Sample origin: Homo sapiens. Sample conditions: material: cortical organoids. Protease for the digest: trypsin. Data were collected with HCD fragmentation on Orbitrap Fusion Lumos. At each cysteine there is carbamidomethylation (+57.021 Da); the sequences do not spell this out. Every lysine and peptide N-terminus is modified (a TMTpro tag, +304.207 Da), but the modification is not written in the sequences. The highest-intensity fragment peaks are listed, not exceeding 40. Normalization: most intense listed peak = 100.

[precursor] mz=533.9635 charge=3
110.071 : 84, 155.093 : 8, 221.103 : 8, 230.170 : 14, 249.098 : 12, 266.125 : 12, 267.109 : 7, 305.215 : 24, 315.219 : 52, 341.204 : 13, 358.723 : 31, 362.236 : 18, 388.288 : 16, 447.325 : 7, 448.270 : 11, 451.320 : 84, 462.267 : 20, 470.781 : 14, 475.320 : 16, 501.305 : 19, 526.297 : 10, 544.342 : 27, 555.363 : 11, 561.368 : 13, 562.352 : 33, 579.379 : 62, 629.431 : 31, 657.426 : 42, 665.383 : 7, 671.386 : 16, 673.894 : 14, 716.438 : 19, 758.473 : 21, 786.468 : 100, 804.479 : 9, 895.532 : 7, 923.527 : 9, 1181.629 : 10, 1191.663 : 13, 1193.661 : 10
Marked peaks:
ion	m/z
y1	451.320
y2	579.379
y3	716.438
y3²⁺	358.723
b1	362.236
b2	475.320
y2-H2O	561.368
y2-NH3	562.352
y5-H2O²⁺	470.781
b3-H3PO4	544.342
b4-H3PO4	657.426
b5-H3PO4	786.468
b6-H3PO4	923.527
b6-H3PO4²⁺	462.267
b7-H3PO4²⁺	526.297
a2	447.325
p-H3PO4³⁺	501.305
int(EH-H2O)	249.098
int(HQ)	266.125
int(EH)	267.109
immonium H	110.071
cleaved tag	305.215
What it could be:
1. GLS(+79.97)LEHQK (0.99)
Precursor error: +0.5 ppm; Explained intensity: 71%; Bonds covered: 5 of 7; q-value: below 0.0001; Source protein: Protein MTSS 2 (MTSS2, Q765P7); Measured neutral mass: 1598.869 Da; Order taken from the database: S3-E5